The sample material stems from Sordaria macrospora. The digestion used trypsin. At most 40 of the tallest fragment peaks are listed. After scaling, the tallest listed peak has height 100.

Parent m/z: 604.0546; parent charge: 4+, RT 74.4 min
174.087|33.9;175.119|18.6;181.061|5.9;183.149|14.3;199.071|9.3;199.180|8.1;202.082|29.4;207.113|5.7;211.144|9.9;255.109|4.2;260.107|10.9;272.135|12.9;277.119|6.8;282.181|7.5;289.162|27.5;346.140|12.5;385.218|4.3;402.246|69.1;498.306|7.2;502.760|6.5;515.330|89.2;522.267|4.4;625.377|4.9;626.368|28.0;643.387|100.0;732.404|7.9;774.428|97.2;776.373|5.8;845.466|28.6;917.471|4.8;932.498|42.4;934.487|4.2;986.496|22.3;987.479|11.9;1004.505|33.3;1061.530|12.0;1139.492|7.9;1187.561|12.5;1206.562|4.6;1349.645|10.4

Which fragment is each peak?
175.12 y1 +R, 289.16 y2 +N, 402.25 y3 +L, 515.33 y4 +L, 643.39 y5 +Q, 774.43 y6 +M, 845.47 y7 +A, 932.50 y8 +S, 202.08 b2 +NS, 502.76 b10^2, 1061.53 b11 +G, 272.14 y2-NH3, 385.22 y3-NH3, 498.31 y4-NH3, 986.50 b10-H2O, 987.48 b10-NH3, 522.27 b11-H2O^2, 174.09 a2, 183.15 int(PL-CO), 211.14 int(PL), 260.11 int(MQ), 277.12 int(FE), 282.18 int(PLA)

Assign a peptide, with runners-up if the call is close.
NSPLAVDHVAGGSFESAMQLLNR
Chance of being right: 0.99
Runners-up: none

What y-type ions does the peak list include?
y1, y2, y3, y4, y5, y6, y7 and y8.

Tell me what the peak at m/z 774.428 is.
m/z 774.428 = y6; the last 6 residues (MQLLNR), charge 1+.

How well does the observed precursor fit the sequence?
With a calculated m/z of 604.0537, the error comes to +1.5 ppm.